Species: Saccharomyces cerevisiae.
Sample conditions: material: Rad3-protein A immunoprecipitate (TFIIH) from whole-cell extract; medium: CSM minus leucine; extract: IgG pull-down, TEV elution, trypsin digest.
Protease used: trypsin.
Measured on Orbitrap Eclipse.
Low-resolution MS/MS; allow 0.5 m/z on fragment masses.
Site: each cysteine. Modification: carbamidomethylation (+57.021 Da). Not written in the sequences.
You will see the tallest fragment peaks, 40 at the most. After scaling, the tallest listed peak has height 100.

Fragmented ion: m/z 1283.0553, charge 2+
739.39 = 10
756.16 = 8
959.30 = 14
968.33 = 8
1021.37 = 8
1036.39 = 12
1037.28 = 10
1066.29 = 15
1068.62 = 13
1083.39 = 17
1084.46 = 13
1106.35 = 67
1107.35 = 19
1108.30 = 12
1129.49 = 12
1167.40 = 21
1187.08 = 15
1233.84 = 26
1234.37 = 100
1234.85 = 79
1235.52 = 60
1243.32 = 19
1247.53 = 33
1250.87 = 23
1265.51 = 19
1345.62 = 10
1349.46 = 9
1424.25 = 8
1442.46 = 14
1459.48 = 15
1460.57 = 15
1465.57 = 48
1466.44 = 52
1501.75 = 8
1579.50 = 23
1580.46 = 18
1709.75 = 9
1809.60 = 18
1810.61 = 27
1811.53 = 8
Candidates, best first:
1) DNNAIDITENPYVFDDEDFYR: 90%
Elemental formula: C113H157N27O42
Calculated monoisotopic mass: 2564.0979 Da
Bond coverage: 5 of 20
Precursor neutral mass: 2564.096 Da
Residues whose order the peaks leave open: D1-I7, T8-E9, P11-V13, D15-R21
Peaks accounted for:
y7	959.30
y8	1106.35
y11	1465.57
y12	1579.50
y14	1809.60
b7	756.16
b13	1459.48
b7-NH3	739.39
b9-H2O	968.33
b10-NH3	1083.39
b13-NH3	1442.46
b10-NH3 isotope	1084.46
y8 isotope	1107.35
b13 isotope	1460.57
y11 isotope	1466.44
y12 isotope	1580.46